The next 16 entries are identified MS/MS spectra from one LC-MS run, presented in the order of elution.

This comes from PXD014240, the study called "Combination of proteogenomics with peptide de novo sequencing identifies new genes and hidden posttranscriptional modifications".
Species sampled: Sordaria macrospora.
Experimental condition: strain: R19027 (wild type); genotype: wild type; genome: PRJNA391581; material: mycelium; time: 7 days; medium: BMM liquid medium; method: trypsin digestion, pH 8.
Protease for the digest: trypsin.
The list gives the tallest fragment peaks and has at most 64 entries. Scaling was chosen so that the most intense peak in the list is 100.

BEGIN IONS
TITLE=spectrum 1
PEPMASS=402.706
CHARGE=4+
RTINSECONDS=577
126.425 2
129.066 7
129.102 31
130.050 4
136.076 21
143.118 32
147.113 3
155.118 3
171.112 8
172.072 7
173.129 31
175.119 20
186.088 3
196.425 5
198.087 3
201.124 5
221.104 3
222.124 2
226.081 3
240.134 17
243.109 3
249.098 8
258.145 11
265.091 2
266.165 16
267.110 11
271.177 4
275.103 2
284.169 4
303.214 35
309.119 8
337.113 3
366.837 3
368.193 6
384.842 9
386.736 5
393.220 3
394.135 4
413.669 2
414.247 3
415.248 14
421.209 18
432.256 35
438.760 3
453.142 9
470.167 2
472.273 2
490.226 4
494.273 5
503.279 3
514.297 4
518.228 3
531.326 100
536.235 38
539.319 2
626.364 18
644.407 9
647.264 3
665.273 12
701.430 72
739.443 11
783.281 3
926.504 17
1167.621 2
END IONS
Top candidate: KEYDENGAGIVEKR (99%)
Peak annotations:
* 129.066 = internal GA
* 136.076 = imm(Y)
* 143.118 = internal GI-CO
* 171.112 = internal GI
* 172.072 = internal NG
* 175.119 = y1
* 186.088 = internal GAG
* 240.134 = b2-H2O
* 243.109 = internal NGA
* 258.145 = b2
* 266.165 = y4++
* 303.214 = y2
* 386.736 = y7++
* 414.247 = y3-H2O
* 415.248 = y8++
* 421.209 = b3
* 432.256 = y3
* 472.273 = y9++
* 514.297 = y4-NH3
* 518.228 = b4-H2O
* 531.326 = y4
* 536.235 = b4
* 644.407 = y5
* 647.264 = b5-H2O
* 665.273 = b5
* 701.430 = y6
* 926.504 = y9-NH3

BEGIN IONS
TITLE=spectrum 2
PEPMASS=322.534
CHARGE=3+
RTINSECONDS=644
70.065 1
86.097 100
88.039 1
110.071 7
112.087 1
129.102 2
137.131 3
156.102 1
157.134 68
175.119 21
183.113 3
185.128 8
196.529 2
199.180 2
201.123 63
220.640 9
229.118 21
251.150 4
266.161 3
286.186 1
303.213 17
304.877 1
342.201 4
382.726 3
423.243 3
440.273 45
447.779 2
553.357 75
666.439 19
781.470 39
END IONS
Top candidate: AIDILHKR (99%)
Peak annotations:
* 86.097 = imm(L/I)
* 88.039 = imm(D)
* 110.071 = imm(H)
* 112.087 = imm(R-NH3)
* 157.134 = a2
* 175.119 = y1
* 185.128 = b2
* 201.123 = internal ID-CO
* 220.640 = y3++
* 229.118 = internal ID
* 251.150 = internal LH
* 266.161 = internal HK
* 286.186 = y2-NH3
* 303.213 = y2
* 342.201 = internal IDI
* 382.726 = y6-NH3++
* 423.243 = y3-NH3
* 440.273 = y3
* 447.779 = y7++
* 553.357 = y4
* 666.439 = y5
* 781.470 = y6

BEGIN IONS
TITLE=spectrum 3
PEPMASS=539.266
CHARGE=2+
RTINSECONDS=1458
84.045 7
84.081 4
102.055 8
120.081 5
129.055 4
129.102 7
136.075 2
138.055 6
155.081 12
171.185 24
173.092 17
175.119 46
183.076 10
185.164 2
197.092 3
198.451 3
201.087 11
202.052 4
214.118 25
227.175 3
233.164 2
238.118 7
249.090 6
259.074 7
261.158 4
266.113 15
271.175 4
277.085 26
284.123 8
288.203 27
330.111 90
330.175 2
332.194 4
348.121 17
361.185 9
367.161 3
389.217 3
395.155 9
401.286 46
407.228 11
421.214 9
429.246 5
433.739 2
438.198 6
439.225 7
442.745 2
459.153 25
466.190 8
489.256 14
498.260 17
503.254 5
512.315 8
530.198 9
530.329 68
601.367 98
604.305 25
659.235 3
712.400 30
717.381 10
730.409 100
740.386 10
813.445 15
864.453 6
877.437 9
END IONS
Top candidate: EAM(ox)EAELIR (99%)
Peak annotations:
* 84.045 = imm(E-H2O)
* 102.055 = a1
* 173.092 = a2
* 175.119 = y1
* 183.076 = b2-H2O
* 201.087 = b2
* 227.175 = internal LI
* 249.090 = internal M(ox)E-CO
* 259.074 = internal M(ox)E-H2O
* 271.175 = y2-NH3
* 277.085 = internal M(ox)E
* 284.123 = b3-CH4SO
* 288.203 = y2
* 330.111 = b3-H2O
* 348.121 = b3
* 401.286 = y3
* 407.228 = y7-CH4SO++
* 439.225 = y7++
* 459.153 = b4-H2O
* 512.315 = y4-H2O
* 530.329 = y4
* 601.367 = y5
* 659.235 = b6-H2O
* 712.400 = y6-H2O
* 730.409 = y6
* 813.445 = y7-CH4SO
* 877.437 = y7

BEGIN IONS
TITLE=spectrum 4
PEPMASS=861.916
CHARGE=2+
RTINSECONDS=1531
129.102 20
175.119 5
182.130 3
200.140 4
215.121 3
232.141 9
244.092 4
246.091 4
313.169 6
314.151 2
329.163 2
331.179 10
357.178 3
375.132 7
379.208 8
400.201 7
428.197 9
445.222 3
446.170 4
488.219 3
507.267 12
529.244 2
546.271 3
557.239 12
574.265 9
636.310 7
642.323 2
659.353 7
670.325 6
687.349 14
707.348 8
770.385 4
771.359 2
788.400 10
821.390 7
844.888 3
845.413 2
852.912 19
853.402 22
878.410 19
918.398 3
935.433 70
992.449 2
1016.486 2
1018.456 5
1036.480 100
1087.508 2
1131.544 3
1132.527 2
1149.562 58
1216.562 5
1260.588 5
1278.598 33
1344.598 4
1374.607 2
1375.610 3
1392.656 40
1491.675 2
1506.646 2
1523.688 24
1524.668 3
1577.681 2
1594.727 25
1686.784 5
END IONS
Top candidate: KAMNELTGGNAEQFGR (99%)
Peak annotations:
* 175.119 = y1
* 182.130 = b2-H2O
* 200.140 = b2
* 232.141 = y2
* 244.092 = internal NE
* 246.091 = internal MN
* 313.169 = b3-H2O
* 314.151 = b3-NH3
* 331.179 = b3
* 357.178 = internal NEL
* 375.132 = internal MNE
* 379.208 = y3
* 428.197 = b4-NH3
* 445.222 = b4
* 446.170 = internal AMNE
* 488.219 = internal MNEL
* 507.267 = y4
* 546.271 = a5
* 557.239 = b5-NH3
* 574.265 = b5
* 636.310 = y5
* 659.353 = a6
* 670.325 = b6-NH3
* 687.349 = b6
* 707.348 = y6
* 770.385 = b7-H2O
* 788.400 = b7
* 821.390 = y7
* 845.413 = b8
* 852.912 = p-H2O++
* 853.402 = p-NH3++
* 878.410 = y8
* 918.398 = y9-NH3
* 935.433 = y9
* 1016.486 = b10
* 1036.480 = y10
* 1131.544 = y11-H2O
* 1132.527 = y11-NH3
* 1149.562 = y11
* 1216.562 = b12
* 1260.588 = y12-H2O
* 1278.598 = y12
* 1392.656 = y13
* 1523.688 = y14
* 1594.727 = y15

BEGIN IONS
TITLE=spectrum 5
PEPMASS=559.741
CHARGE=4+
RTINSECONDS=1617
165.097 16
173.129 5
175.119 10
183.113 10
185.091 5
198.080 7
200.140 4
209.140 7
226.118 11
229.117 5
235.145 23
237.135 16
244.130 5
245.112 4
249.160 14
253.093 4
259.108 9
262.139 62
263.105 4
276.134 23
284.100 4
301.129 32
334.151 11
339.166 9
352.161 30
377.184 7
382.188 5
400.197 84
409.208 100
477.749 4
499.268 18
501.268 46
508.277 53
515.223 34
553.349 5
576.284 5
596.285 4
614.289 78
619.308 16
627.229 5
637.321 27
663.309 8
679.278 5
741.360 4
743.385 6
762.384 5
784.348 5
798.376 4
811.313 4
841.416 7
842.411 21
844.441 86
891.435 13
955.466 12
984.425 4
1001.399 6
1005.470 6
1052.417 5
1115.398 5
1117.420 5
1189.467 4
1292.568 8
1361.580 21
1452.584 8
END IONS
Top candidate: VYHVDPSANHDGC(cam)M(ox)EVFDK (99%)
Peak annotations:
* 185.091 = internal PS
* 209.140 = internal HV-CO
* 229.117 = internal EV
* 235.145 = a2
* 237.135 = internal HV
* 244.130 = y2-H2O
* 245.112 = y2-NH3
* 253.093 = internal HD
* 262.139 = y2
* 301.129 = internal YH
* 352.161 = internal HVD
* 382.188 = b3-H2O
* 400.197 = b3
* 409.208 = y3
* 499.268 = b4
* 508.277 = y4
* 515.223 = internal YHVD
* 596.285 = b5-H2O
* 614.289 = b5
* 619.308 = y5-H2O
* 637.321 = y5
* 784.348 = y6
* 798.376 = b7
* 1001.399 = y8
* 1292.568 = b12
* 1452.584 = b13

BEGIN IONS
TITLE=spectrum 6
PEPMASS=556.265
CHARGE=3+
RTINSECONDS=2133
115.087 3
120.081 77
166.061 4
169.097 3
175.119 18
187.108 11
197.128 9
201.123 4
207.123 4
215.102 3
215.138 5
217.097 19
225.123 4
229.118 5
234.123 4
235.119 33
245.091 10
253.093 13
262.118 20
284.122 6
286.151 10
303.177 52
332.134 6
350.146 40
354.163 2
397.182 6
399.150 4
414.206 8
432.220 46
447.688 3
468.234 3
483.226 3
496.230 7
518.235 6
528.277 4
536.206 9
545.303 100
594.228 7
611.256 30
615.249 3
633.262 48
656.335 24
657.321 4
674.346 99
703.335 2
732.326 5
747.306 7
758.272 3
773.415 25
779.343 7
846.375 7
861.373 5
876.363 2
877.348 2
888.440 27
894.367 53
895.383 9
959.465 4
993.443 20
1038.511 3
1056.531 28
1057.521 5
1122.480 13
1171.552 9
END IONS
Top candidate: FNPHDPADVELEQR (99%)
Peak annotations:
* 120.081 = imm(F)
* 169.097 = internal PA
* 175.119 = y1
* 187.108 = internal DV-CO
* 201.123 = internal VE-CO
* 207.123 = internal PH-CO
* 215.102 = internal DV
* 229.118 = internal VE
* 234.123 = a2
* 235.119 = internal PH
* 245.091 = b2-NH3
* 253.093 = internal HD
* 262.118 = b2
* 284.122 = internal DPA
* 286.151 = y2-NH3
* 303.177 = y2
* 350.146 = internal PHD
* 399.150 = internal DPAD
* 414.206 = y3-H2O
* 432.220 = y3
* 447.688 = b8++
* 468.234 = a4
* 496.230 = b4
* 518.235 = internal PHDPA
* 528.277 = y4-NH3
* 545.303 = y4
* 594.228 = b5-NH3
* 611.256 = b5
* 633.262 = internal PHDPAD
* 656.335 = y5-H2O
* 657.321 = y5-NH3
* 674.346 = y5
* 703.335 = y12++
* 773.415 = y6
* 779.343 = b7
* 876.363 = b8-H2O
* 877.348 = b8-NH3
* 888.440 = y7
* 894.367 = b8
* 993.443 = b9
* 1038.511 = y9-H2O
* 1056.531 = y9
* 1122.480 = b10
* 1171.552 = y10

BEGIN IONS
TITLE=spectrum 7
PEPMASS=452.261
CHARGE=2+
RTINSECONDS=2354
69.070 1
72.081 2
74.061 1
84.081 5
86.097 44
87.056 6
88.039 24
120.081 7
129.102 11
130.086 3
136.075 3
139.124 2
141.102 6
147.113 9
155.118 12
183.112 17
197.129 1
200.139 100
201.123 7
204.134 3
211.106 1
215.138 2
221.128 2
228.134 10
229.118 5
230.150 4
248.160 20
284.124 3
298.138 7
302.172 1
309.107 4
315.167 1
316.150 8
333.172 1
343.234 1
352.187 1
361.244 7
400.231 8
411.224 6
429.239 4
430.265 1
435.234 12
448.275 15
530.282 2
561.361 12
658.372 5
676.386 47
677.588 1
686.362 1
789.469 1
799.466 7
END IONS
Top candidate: NIDLSLTK (99%)
Peak annotations:
* 74.061 = imm(T)
* 84.081 = imm(K-NH3)
* 86.097 = imm(L/I)
* 87.056 = a1
* 88.039 = imm(D)
* 129.102 = y1-H2O
* 130.086 = y1-NH3
* 147.113 = y1
* 183.112 = internal LS-H2O
* 197.129 = internal LT-H2O
* 200.139 = a2
* 201.123 = internal LS
* 211.106 = b2-NH3
* 215.138 = internal LT
* 228.134 = b2
* 229.118 = internal ID
* 230.150 = y2-H2O
* 248.160 = y2
* 298.138 = internal DLS-H2O
* 302.172 = internal SLT
* 315.167 = a3
* 316.150 = internal DLS
* 343.234 = y3-H2O
* 361.244 = y3
* 430.265 = y4-H2O
* 448.275 = y4
* 561.361 = y5
* 658.372 = y6-H2O
* 676.386 = y6
* 789.469 = y7

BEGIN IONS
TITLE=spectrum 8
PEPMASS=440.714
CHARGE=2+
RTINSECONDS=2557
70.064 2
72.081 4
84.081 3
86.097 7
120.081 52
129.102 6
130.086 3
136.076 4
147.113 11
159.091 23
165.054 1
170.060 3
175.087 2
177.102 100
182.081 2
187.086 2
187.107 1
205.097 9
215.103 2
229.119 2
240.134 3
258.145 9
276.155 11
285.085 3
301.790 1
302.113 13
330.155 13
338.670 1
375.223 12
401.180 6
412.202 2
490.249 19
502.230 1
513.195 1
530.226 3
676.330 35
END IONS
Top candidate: GFWDVEK (99%)
Peak annotations:
* 72.081 = imm(V)
* 84.081 = imm(K-NH3)
* 120.081 = imm(F)
* 129.102 = y1-H2O
* 130.086 = y1-NH3
* 147.113 = y1
* 159.091 = imm(W)
* 177.102 = a2
* 187.086 = b2-H2O
* 187.107 = internal DV-CO
* 205.097 = b2
* 215.103 = internal DV
* 229.119 = internal VE
* 258.145 = y2-H2O
* 276.155 = y2
* 302.113 = internal WD
* 330.155 = y5-NH3++
* 338.670 = y5++
* 375.223 = y3
* 401.180 = internal WDV
* 412.202 = y6++
* 490.249 = y4
* 530.226 = internal WDVE
* 676.330 = y5

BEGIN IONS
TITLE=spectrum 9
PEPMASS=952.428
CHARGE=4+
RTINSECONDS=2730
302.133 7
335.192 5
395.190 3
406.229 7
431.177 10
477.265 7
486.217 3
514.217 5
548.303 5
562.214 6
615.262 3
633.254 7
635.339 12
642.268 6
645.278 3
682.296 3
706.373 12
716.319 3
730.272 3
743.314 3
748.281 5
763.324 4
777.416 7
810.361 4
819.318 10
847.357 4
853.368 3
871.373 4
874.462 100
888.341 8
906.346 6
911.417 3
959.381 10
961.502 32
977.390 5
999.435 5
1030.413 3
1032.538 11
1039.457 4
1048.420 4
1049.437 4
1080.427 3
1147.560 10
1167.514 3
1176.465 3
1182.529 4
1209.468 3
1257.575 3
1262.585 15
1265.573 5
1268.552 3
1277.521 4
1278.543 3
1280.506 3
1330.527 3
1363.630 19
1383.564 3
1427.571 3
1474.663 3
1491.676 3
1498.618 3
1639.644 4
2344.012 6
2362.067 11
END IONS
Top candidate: SDVEMADASAAQTPAPESAEQTQQTDDASPAASAAATSK (99%)
Peak annotations:
* 302.133 = b3
* 335.192 = y3
* 395.190 = internal PAPE
* 406.229 = y4
* 431.177 = b4
* 477.265 = y5
* 514.217 = internal PESAE
* 548.303 = y6
* 562.214 = b5
* 633.254 = b6
* 635.339 = y7
* 642.268 = internal PESAEQ
* 706.373 = y8
* 730.272 = b7-H2O
* 748.281 = b7
* 777.416 = y9
* 819.318 = b8
* 874.462 = y10
* 888.341 = b9-H2O
* 906.346 = b9
* 959.381 = b10-H2O
* 961.502 = y11
* 977.390 = b10
* 1030.413 = b11-H2O
* 1032.538 = y12
* 1048.420 = b11
* 1147.560 = y13
* 1176.465 = b12
* 1262.585 = y14
* 1265.573 = y26++
* 1277.521 = b13
* 1363.630 = y15
* 1474.663 = y16-NH3
* 1491.676 = y16
* 2344.012 = y24-H2O
* 2362.067 = y24

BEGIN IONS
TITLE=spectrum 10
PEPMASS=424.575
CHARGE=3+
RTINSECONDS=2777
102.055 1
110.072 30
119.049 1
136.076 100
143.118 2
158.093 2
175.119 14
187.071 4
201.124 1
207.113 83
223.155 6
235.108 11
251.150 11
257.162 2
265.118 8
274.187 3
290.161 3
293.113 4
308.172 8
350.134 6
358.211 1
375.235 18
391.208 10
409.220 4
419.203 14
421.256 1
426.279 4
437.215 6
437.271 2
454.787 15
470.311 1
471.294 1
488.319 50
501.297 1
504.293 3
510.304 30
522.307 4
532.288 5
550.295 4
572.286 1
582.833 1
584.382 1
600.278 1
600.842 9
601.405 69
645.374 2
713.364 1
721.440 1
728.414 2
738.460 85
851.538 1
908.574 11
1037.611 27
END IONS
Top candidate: AYEGLHLLTVR (99%)
Peak annotations:
* 102.055 = imm(E)
* 110.072 = imm(H)
* 136.076 = imm(Y)
* 158.093 = y1-NH3
* 175.119 = y1
* 187.071 = internal EG
* 201.124 = internal TV
* 207.113 = a2
* 223.155 = internal LH-CO
* 235.108 = b2
* 251.150 = internal LH
* 257.162 = y2-NH3
* 265.118 = internal YE-CO
* 274.187 = y2
* 293.113 = internal YE
* 308.172 = internal GLH
* 350.134 = internal YEG
* 358.211 = y3-NH3
* 375.235 = y3
* 421.256 = internal GLHL
* 426.279 = y7++
* 437.215 = internal EGLH
* 454.787 = y8++
* 470.311 = y4-H2O
* 471.294 = y4-NH3
* 488.319 = y4
* 510.304 = y9-H2O++
* 584.382 = y5-NH3
* 600.842 = y10++
* 601.405 = y5
* 721.440 = y6-NH3
* 738.460 = y6
* 851.538 = y7
* 908.574 = y8
* 1037.611 = y9

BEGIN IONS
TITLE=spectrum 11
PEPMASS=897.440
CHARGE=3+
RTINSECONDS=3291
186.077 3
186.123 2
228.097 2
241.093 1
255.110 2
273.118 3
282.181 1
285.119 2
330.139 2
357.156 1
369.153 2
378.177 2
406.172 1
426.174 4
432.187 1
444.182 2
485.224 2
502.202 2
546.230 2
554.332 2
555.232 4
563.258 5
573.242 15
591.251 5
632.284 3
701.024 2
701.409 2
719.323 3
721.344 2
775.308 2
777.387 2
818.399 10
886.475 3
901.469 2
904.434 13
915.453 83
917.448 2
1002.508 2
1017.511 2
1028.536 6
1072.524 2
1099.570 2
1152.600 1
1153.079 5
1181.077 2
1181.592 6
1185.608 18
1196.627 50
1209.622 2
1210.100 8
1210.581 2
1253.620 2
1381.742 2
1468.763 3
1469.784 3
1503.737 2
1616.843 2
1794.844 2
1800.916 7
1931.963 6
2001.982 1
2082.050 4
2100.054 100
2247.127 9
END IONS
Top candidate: GGASGGGFPAMGQFSGKPALPPGTTSAER (99%)
Peak annotations:
* 186.123 = internal GK
* 255.110 = b4-H2O
* 273.118 = b4
* 282.181 = internal PAL
* 330.139 = b5
* 357.156 = internal PAMG
* 369.153 = b6-H2O
* 426.174 = b7-H2O
* 444.182 = b7
* 563.258 = a8
* 573.242 = b8-H2O
* 591.251 = b8
* 632.284 = internal PAMGQF
* 721.344 = y7
* 818.399 = y8
* 915.453 = y9
* 1028.536 = y10
* 1099.570 = y11
* 1181.077 = y24++
* 1196.627 = y12
* 1381.742 = y14
* 1468.763 = y15
* 1800.916 = y18
* 1931.963 = y19
* 2082.050 = y21-H2O
* 2100.054 = y21
* 2247.127 = y22

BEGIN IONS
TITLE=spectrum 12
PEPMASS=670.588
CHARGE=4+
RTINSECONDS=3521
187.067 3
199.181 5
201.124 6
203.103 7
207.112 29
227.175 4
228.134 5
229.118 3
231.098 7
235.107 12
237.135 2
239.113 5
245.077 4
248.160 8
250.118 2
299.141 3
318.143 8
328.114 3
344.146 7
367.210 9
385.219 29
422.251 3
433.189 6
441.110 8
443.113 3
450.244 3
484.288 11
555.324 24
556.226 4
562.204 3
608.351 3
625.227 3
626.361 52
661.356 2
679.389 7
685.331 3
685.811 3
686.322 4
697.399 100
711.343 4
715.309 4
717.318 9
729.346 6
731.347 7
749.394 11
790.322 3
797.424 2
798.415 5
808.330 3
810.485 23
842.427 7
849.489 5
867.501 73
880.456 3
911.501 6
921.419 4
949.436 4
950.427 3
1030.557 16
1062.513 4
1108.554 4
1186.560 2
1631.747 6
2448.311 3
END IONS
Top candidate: FSTEDEVIKLGNDSNYGLAAAVHTK (99%)
Peak annotations:
* 201.124 = internal EV-CO
* 203.103 = internal TE-CO
* 207.112 = a2
* 229.118 = internal EV
* 231.098 = internal TE
* 235.107 = b2
* 237.135 = internal VH
* 239.113 = internal HT
* 245.077 = internal ED
* 248.160 = y2
* 318.143 = b3-H2O
* 344.146 = internal DEV
* 367.210 = y3-H2O
* 385.219 = y3
* 484.288 = y4
* 555.324 = y5
* 608.351 = y6-H2O
* 626.361 = y6
* 679.389 = y7-H2O
* 697.399 = y7
* 790.322 = b7-H2O
* 808.330 = b7
* 810.485 = y8
* 849.489 = y9-H2O
* 867.501 = y9
* 921.419 = b8
* 1030.557 = y10
* 1631.747 = b15-H2O

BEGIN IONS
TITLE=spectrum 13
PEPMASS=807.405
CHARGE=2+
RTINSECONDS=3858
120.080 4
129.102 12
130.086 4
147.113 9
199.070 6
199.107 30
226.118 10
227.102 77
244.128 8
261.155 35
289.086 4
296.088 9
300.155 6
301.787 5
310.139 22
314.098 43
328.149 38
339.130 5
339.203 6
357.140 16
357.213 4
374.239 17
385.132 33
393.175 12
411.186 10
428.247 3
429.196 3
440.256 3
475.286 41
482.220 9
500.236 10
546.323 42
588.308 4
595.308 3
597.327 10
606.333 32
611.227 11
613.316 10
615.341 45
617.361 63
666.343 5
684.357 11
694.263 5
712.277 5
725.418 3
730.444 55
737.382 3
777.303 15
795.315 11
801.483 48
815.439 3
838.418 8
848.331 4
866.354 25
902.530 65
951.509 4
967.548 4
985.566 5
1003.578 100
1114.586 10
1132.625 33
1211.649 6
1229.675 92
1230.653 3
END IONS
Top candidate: (pyro)-QSDAPETTALAATLNK (99%)
Peak annotations:
* 129.102 = y1-H2O
* 130.086 = y1-NH3
* 147.113 = y1
* 199.070 = b2
* 199.107 = internal PE-CO
* 227.102 = internal PE
* 244.128 = y2-NH3
* 261.155 = y2
* 296.088 = b3-H2O
* 310.139 = internal PET-H2O
* 314.098 = b3
* 328.149 = internal PET
* 357.140 = a4
* 357.213 = y3-NH3
* 374.239 = y3
* 385.132 = b4
* 429.196 = internal PETT
* 475.286 = y4
* 500.236 = internal PETTA
* 546.323 = y5
* 606.333 = y12-H2O++
* 611.227 = b6
* 613.316 = internal PETTAL
* 615.341 = y12++
* 617.361 = y6
* 694.263 = b7-H2O
* 712.277 = b7
* 730.444 = y7
* 795.315 = b8-H2O
* 801.483 = y8
* 866.354 = b9-H2O
* 902.530 = y9
* 985.566 = y10-H2O
* 1003.578 = y10
* 1132.625 = y11
* 1229.675 = y12

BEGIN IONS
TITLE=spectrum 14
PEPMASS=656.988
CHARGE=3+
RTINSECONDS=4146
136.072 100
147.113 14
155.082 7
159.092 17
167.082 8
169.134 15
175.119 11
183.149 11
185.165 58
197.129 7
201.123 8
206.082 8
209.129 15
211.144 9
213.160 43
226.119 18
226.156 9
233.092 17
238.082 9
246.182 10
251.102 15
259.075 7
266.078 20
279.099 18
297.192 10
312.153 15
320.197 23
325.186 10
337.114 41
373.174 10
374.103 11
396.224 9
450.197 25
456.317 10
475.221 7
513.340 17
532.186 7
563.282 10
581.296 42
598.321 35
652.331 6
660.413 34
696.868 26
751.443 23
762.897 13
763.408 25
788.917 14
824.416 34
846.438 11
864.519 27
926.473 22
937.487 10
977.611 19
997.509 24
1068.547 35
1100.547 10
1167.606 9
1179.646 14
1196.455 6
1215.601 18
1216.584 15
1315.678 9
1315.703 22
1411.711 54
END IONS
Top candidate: YDDPYHYQNIFGPLVK (90%)
Peak annotations:
* 147.113 = y1
* 246.182 = y2
* 251.102 = a2
* 279.099 = b2
* 456.317 = y4
* 513.340 = y5
* 660.413 = y6
* 1196.455 = b9
* 1315.703 = y11

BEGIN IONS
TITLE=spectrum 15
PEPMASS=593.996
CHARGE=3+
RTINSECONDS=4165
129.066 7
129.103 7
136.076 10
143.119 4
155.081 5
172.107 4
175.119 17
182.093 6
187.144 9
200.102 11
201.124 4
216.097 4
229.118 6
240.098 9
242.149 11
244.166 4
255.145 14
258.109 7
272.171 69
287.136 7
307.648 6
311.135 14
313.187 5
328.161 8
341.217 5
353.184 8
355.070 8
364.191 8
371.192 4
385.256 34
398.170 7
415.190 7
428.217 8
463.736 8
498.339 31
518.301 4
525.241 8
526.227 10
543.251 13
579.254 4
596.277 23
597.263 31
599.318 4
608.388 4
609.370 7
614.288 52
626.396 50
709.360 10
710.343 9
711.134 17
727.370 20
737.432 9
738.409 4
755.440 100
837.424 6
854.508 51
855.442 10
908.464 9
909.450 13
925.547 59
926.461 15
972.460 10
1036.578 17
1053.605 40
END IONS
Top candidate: QAQSQAIQAVEQIIPR (99%)
Peak annotations:
* 172.107 = a2
* 175.119 = y1
* 182.093 = b2-H2O
* 200.102 = b2
* 201.124 = internal VE-CO
* 216.097 = internal QS
* 229.118 = internal VE
* 240.098 = internal EQ-H2O
* 242.149 = internal IQ
* 255.145 = y2-NH3
* 258.109 = internal EQ
* 272.171 = y2
* 287.136 = internal AQS
* 311.135 = b3-NH3
* 313.187 = internal QAI
* 328.161 = b3
* 353.184 = internal EQI-H2O
* 371.192 = internal EQI
* 385.256 = y3
* 398.170 = b4-NH3
* 415.190 = b4
* 428.217 = internal QAVE
* 498.339 = y4
* 518.301 = y9-H2O++
* 525.241 = b5-H2O
* 526.227 = b5-NH3
* 543.251 = b5
* 596.277 = b6-H2O
* 597.263 = b6-NH3
* 609.370 = y5-NH3
* 614.288 = b6
* 626.396 = y5
* 709.360 = b7-H2O
* 710.343 = b7-NH3
* 727.370 = b7
* 737.432 = y6-H2O
* 738.409 = y6-NH3
* 755.440 = y6
* 837.424 = b8-H2O
* 854.508 = y7
* 908.464 = b9-H2O
* 925.547 = y8
* 926.461 = b9
* 1036.578 = y9-NH3
* 1053.605 = y9

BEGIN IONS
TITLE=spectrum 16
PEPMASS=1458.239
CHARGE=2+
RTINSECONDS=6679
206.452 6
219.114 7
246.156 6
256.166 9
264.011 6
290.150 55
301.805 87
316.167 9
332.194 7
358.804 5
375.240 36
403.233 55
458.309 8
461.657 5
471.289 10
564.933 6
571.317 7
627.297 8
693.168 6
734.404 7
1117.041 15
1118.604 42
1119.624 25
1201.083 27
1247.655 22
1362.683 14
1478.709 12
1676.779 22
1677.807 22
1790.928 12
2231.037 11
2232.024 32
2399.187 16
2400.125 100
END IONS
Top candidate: FAAILPAPTDELAQDDEPSSIFELVAR (90%)
Peak annotations:
* 219.114 = b2
* 246.156 = y2
* 256.166 = internal AAI
* 290.150 = b3
* 375.240 = a4
* 403.233 = b4
* 458.309 = y4
* 627.297 = internal PTDELA
* 734.404 = y6
* 1118.604 = y10
* 1247.655 = y11
* 1362.683 = y12
* 1676.779 = y15
* 2232.024 = y20
* 2400.125 = y22